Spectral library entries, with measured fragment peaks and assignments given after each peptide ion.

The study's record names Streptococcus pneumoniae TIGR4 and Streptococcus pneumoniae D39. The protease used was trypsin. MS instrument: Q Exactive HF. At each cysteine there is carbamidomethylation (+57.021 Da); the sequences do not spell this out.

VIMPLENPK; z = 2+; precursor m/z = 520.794
<pre>
#1 (72.081 20.3) "V immonium"
#2 (86.097 51.0) "L/I immonium"
#3 (93.497 6.3)
#4 (104.053 26.4) "M immonium"
#5 (129.103 6.2) "y1-H2O"
#6 (147.111 6.5) "y1"
#7 (159.078 6.9)
#8 (183.148 12.1) "int. PL-CO"
#9 (185.165 100.0) "a2"
#10 (211.143 7.3) "int. PL"
#11 (213.159 53.6) "b2"
#12 (214.159 9.9)
#13 (244.165 18.9) "y2"
#14 (245.015 6.1)
#15 (267.976 5.2)
#16 (299.058 8.8)
#17 (340.184 5.9) "int. PLE"
#18 (341.180 10.2) "y3-NH3"
#19 (349.199 25.2) "y6^2"
#20 (349.695 8.5)
#21 (358.207 14.9) "y3"
#22 (454.227 17.1) "int. PLEN"
#23 (472.279 10.1)
#24 (487.251 13.9) "y4"
#25 (585.255 5.5)
#26 (600.334 7.4) "y5"
#27 (697.382 46.3) "y6"
#28 (828.411 9.2)
#29 (829.458 5.7)
</pre>
Estimated probability: 99%